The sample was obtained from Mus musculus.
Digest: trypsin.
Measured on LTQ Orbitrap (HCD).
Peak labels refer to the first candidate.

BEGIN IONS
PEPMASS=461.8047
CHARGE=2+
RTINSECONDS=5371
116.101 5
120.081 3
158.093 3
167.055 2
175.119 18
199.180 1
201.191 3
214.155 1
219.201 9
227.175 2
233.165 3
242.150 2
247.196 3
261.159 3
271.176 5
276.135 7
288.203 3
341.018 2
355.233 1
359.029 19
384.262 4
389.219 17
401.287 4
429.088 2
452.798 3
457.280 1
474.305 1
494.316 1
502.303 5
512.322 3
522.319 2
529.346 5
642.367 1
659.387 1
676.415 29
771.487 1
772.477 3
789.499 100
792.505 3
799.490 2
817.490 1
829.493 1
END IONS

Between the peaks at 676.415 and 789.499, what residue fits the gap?
Peak-to-peak difference 113.084; matches leucine or isoleucine (L/I), residue mass 113.084.

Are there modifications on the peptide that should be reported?
Yes, the peptide bears a deuterated dimethyl label on the N-terminus.

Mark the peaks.
120.081	immonium F
158.093	y1-NH3
175.119	y1
199.180	internal LL-CO
214.155	internal QL-CO
219.201	a2
227.175	internal LL
233.165	internal LF-CO
242.150	internal QL
247.196	b2
261.159	internal LF
271.176	y2-NH3
276.135	internal FQ
288.203	y2
355.233	internal QLL
384.262	y3-NH3
389.219	internal LFQ
401.287	y3
452.798	p-H2O++
502.303	internal LFQL
512.322	y4-NH3
522.319	b4
529.346	y4
659.387	y5-NH3
676.415	y5
772.477	y6-NH3
789.499	y6

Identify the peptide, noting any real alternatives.
* [Dimethyl:2H(4)]-TLFQLLR [0.90]

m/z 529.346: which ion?
At m/z 529.346: y4, corresponding to the last 4 residues (QLLR), charge 1+.

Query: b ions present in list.
b2 and b4.

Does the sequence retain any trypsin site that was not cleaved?
No missed cleavages.

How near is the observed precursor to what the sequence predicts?
Theoretical m/z = 461.8047, thus error = -0.1 ppm.